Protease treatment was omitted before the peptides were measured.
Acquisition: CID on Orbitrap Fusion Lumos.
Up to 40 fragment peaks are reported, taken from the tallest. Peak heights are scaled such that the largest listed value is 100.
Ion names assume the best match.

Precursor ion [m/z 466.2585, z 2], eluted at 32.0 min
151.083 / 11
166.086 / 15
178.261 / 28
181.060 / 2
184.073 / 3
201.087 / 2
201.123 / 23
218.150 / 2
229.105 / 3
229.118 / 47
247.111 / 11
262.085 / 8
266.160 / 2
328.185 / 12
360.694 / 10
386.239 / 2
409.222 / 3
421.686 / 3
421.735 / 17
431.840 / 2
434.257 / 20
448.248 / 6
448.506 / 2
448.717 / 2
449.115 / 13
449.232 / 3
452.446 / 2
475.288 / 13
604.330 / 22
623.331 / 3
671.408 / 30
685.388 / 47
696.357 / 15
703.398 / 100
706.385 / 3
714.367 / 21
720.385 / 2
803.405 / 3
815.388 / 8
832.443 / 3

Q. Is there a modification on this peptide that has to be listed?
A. Negative.

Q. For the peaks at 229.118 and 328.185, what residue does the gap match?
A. The spacing comes out at 99.067. That corresponds to valine (V), residue mass 99.068.

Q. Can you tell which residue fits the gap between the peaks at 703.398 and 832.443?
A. Gap: 129.045 | Match: glutamate (E) | Residue mass: 129.043

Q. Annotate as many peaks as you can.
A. a2 (201.12), y2 (218.15), b2 (229.12), b3 (328.19), int(GTVK) (386.24), b8²⁺ (421.74), y5 (475.29), y6 (604.33), y7-H2O (685.39), b7-H2O (696.36), y7 (703.40), b7 (714.37), y8 (832.44)

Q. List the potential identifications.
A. VEVEGTVKA
Chance of being right: 99%
Next best: n/a

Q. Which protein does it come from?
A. Acetyl-CoA carboxylase 1 (ACACA, Q13085), residues 2253 to 2261.

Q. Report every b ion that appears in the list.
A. b2, b3, b7 and b8.

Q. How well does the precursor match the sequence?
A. The deviation from the calculated m/z of 466.2584 is +0.3 ppm.

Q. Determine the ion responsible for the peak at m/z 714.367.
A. Identity of m/z 714.367: b7 - the first 7 residues (VEVEGTV), charge 1+.